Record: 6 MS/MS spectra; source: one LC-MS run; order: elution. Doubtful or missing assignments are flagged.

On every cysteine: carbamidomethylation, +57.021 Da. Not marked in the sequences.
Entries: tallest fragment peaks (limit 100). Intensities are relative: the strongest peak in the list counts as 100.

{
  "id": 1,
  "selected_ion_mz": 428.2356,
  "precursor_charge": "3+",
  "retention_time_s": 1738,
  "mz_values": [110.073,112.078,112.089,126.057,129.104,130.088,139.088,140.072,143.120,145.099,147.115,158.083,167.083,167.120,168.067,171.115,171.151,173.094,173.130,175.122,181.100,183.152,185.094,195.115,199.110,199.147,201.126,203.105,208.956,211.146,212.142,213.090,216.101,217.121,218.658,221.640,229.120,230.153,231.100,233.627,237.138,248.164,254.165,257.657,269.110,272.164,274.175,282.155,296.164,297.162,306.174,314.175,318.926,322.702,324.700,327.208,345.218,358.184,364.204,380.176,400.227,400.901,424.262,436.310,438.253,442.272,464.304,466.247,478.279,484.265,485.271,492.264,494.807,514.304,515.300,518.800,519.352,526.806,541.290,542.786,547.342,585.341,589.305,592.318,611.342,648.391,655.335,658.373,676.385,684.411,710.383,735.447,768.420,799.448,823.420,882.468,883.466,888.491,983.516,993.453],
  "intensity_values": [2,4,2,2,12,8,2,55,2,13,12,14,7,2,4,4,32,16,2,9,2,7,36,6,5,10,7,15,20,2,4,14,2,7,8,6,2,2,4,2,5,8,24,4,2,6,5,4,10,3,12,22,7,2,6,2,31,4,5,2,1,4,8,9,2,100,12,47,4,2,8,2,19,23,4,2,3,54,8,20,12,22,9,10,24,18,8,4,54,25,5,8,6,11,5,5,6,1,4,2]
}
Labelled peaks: 112.089: immonium R-NH3 | 129.104: y1-H2O | 130.088: y1-NH3 | 147.115: y1 | 203.105: a2 | 213.090: b2-H2O | 221.640: y4(2+) | 230.153: y2-H2O | 231.100: b2 | 233.627: b4-H2O(2+) | 248.164: y2 | 282.155: b5-H2O(2+) | 296.164: int. PPT | 327.208: y3-H2O | 345.218: y3 | 358.184: int. PLM(ox) | 400.227: y7(2+) | 424.262: y4-H2O | 442.272: y4 | 464.304: int. PRPL | 466.247: b4-H2O | 478.279: y8(2+) | 494.807: y9-CH4SO(2+) | 526.806: y9(2+) | 589.305: y5 | 611.342: int. PRPLM(ox) | 676.385: b6-H2O | 735.447: y7-CH4SO | 799.448: y7 | 823.420: b7-H2O
Candidates, best first:
1. ETPRPLM(ox)PPTK, confident
Mods: oxidation on M7
Calculated monoisotopic mass: 1281.6751 Da
Intensity explained: 45%
Measured neutral mass: 1281.685 Da
Residues the ladder does not order: E1-T2, P5-L6

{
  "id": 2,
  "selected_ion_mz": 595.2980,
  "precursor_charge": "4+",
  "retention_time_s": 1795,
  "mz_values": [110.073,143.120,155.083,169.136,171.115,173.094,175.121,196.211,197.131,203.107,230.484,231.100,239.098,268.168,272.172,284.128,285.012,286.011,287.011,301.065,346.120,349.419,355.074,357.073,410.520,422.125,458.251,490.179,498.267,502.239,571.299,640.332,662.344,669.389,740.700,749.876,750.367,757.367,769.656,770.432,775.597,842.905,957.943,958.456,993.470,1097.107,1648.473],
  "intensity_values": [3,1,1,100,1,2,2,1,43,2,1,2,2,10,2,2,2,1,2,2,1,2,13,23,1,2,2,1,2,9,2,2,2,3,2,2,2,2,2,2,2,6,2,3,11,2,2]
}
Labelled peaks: 110.073: immonium H | 143.120: int. VA-CO | 155.083: int. AT-H2O | 169.136: a2 | 171.115: int. VA | 173.094: int. AT | 175.121: y1 | 197.131: b2 | 203.107: int. TE-CO | 231.100: int. TE | 268.168: int. PVA | 272.172: y2 | 498.267: y9-H2O(2+) | 571.299: y11(2+) | 669.389: y6 | 770.432: y7 | 842.905: y16(2+) | 957.943: y18(2+) | 993.470: y19(2+)
Candidates, best first:
1. PVPVATETSSMHGANETPSGRPR, probable
Mods: none
Calculated monoisotopic mass: 2377.1445 Da
Intensity explained: 68%
Measured neutral mass: 2377.163 Da
Residues the ladder does not order: P1-V2, P3-V4, T6-E7, T8-H12, G13-E16, P18-R21

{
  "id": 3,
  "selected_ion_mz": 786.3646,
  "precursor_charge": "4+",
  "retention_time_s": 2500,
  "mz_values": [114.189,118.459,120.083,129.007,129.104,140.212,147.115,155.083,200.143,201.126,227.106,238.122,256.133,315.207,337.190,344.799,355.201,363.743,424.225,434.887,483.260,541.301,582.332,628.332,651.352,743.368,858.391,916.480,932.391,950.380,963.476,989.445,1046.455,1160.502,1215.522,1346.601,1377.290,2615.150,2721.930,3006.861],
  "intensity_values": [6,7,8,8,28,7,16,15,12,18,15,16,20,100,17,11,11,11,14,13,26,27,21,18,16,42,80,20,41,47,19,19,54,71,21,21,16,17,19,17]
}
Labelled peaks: 129.104: y1-H2O | 147.115: y1 | 155.083: int. GP | 200.143: y2-H2O | 201.126: y2-NH3 | 227.106: int. PE | 238.122: int. PGT-H2O | 256.133: int. PGT | 315.207: y3 | 355.201: int. PGTV | 424.225: int. PAPGT | 483.260: int. PGTVQ | 541.301: y5 | 582.332: int. PGTVQV | 628.332: y6 | 743.368: y7 | 858.391: y8 | 950.380: b10 | 989.445: y9 | 1046.455: y10 | 1160.502: y11 | 1215.522: b13 | 1346.601: y13
Candidates, best first:
1. ASMGEMQASGPPAPGTVQVSVNGMDDSPEPAK, probable
Mods: none
Calculated monoisotopic mass: 3141.4053 Da
Intensity explained: 74%
Measured neutral mass: 3141.429 Da
Residues the ladder does not order: A1-G10, P11-A13, P14-V19, S20-V21, P28-E29, P30-A31

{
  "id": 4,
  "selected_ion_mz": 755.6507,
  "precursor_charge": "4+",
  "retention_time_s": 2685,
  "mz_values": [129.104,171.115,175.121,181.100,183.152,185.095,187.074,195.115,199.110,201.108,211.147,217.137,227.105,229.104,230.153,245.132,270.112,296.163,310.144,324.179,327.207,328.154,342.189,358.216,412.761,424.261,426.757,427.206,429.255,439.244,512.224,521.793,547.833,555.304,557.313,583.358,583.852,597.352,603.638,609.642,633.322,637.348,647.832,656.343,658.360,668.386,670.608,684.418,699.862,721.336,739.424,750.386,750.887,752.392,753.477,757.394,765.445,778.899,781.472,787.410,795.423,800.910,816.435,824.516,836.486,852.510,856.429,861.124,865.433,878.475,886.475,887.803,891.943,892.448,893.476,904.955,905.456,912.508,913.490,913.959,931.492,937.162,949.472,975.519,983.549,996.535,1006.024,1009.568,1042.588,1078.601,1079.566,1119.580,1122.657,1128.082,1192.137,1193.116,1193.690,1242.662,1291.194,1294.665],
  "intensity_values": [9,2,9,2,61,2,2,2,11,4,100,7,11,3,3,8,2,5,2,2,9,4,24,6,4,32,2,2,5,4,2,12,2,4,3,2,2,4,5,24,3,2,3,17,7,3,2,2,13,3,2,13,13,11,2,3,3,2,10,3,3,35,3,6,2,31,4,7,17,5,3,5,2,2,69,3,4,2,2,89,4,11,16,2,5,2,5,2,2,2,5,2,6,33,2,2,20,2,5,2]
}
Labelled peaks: 171.115: int. PT-CO | 175.121: y1 | 181.100: y3(2+) | 183.152: a2 | 185.095: int. SP | 187.074: int. GE | 195.115: int. PP | 199.110: int. PT | 201.108: int. MP-CO | 211.147: b2 | 217.137: int. PF-CO | 227.105: int. PE | 229.104: int. MP | 230.153: int. TK | 245.132: int. PF | 270.112: int. PGD | 296.163: int. PPT | 310.144: int. PET-H2O | 324.179: b3-H2O | 327.207: int. PTK | 328.154: int. PET | 342.189: b3 | 358.216: int. PFL | 424.261: int. PPTK | 427.206: int. MPPT | 429.255: int. PFLA | 439.244: b4 | 521.793: y9(2+) | 557.313: y5 | 597.352: b11(2+) | 609.642: y17(3+) | 633.322: y18(3+) | 637.348: b6 | 647.832: y12-NH3(2+) | 656.343: y12(2+) | 658.360: y6 | 668.386: int. PPTKPF | 684.418: int. PTKPFL | 699.862: y13(2+) | 750.386: y14(2+) | 750.887: y14(2+) 13C | 752.392: y21(3+) | 765.445: b7 | 787.410: y7 | 800.910: y15(2+) | 856.429: y16-H2O(2+) | 861.124: y24(3+) | 865.433: y16(2+) | 886.475: y8 | 893.476: y25(3+) | 904.955: y17-H2O(2+) | 905.456: y17-H2O(2+) 13C | 913.959: y17(2+) | 937.162: y26(3+) | 949.472: y18(2+) | 1006.024: y19(2+) | 1009.568: b9 | 1042.588: y9 | 1079.566: y20(2+) | 1119.580: y21-NH3(2+) | 1122.657: b10 | 1128.082: y21(2+) | 1192.137: y22(2+) | 1193.690: b11 | 1242.662: y23(2+) | 1291.194: y24(2+) | 1294.665: y12-NH3
Candidates, best first:
1. PLMPPTKPFLAPETTSPGDRVETPVGER, confident
Mods: none
Calculated monoisotopic mass: 3018.5485 Da
Intensity explained: 86%
Measured neutral mass: 3018.574 Da
Residues the ladder does not order: P1-L2, P17-D19, P24-V25, G26-E27

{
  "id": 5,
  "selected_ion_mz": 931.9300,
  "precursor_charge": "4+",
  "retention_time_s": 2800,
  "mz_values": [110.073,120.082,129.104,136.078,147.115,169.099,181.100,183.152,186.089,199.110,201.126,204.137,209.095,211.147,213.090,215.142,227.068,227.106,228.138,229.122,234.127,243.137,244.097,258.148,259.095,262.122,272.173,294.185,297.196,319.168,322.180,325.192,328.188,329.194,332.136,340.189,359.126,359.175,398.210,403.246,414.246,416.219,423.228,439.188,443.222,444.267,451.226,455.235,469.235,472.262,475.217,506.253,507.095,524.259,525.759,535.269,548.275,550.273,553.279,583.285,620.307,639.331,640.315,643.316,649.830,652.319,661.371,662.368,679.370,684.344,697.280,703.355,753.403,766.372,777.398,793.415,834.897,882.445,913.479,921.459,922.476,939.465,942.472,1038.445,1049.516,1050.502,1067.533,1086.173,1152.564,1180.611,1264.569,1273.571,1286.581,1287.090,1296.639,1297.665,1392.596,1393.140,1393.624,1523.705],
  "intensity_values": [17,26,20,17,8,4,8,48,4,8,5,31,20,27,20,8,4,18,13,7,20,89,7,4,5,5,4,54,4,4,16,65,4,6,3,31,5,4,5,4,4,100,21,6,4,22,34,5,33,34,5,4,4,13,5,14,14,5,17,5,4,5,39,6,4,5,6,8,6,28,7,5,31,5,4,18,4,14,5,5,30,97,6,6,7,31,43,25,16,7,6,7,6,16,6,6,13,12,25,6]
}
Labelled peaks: 110.073: immonium H | 120.082: immonium F | 129.104: y1-H2O | 136.078: immonium Y | 147.115: y1 | 183.152: int. PL-CO | 186.089: int. QG | 199.110: a2 | 201.126: int. IS | 204.137: y2 | 209.095: b2-H2O | 211.147: int. PL | 213.090: int. PD | 215.142: int. LE-CO | 227.106: b2 | 228.138: int. LN | 229.122: int. DI | 234.127: int. NF-CO | 243.137: int. LE | 258.148: int. KE | 259.095: int. EE | 262.122: int. NF | 319.168: y3 | 322.180: b3-H2O | 325.192: int. PLN | 340.189: b3 | 359.175: int. NFP | 398.210: y4-H2O | 416.219: y4 | 439.188: int. PDPE | 451.226: b4-H2O | 469.235: b4 | 472.262: int. PLNF | 525.759: y10-NH3(2+) | 535.269: y5-H2O | 548.275: b5-H2O | 553.279: y5 | 640.315: y6 | 661.371: b6-H2O | 679.370: b6 | 684.344: int. PLNFPD | 753.403: y7 | 793.415: b7 | 882.445: y8 | 921.459: y9-H2O | 922.476: b8-H2O | 939.465: y9 | 1049.516: y10-H2O | 1050.502: y10-NH3 | 1067.533: y10 | 1086.173: y28(3+) | 1152.564: b10 | 1180.611: y11 | 1287.090: y22(2+) | 1393.140: y24(2+) | 1393.624: b23(2+) | 1523.705: b13-H2O
Candidates, best first:
1. EPLEPLNFPDPEYKEEEEDQ(deam)DIQGEISHPDGK, likely
2. EPLEPLNFPDPEYKEEEEDQDIQGEISHPDGK as its M+1 isotope, unlikely
The 1 Da shift has two readings: isotope or deamidation.
Measured neutral mass: 3723.691 Da

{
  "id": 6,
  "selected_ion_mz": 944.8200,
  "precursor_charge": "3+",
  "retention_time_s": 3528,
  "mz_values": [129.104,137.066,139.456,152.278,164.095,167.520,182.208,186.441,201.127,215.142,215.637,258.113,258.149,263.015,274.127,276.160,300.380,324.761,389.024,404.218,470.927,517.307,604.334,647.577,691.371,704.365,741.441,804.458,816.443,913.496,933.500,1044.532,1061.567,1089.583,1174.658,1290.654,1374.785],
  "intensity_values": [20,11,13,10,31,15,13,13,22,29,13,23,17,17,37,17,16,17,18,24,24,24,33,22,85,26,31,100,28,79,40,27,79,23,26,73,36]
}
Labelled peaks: 129.104: y1-H2O | 201.127: int. SL | 215.142: a2 | 258.113: int. QE | 258.149: y2-H2O | 276.160: y2 | 404.218: y3 | 517.307: y4 | 604.334: y5 | 691.371: y6 | 804.458: y7 | 933.500: y8 | 1044.532: y9-NH3 | 1061.567: y9 | 1174.658: y10 | 1374.785: y12
Candidates, best first:
1. LESN(deam)KPAGDVDMSLSLLQEISSLQEK, likely
2. LESNKPAGDVDMSLSLLQEISSLQEK as its M+1 isotope, unlikely
The 1 Da shift has two readings: isotope or deamidation.
Measured neutral mass: 2831.438 Da

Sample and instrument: Biological source: Homo sapiens. Protein cleavage by trypsin. Fragmentation type: HCD.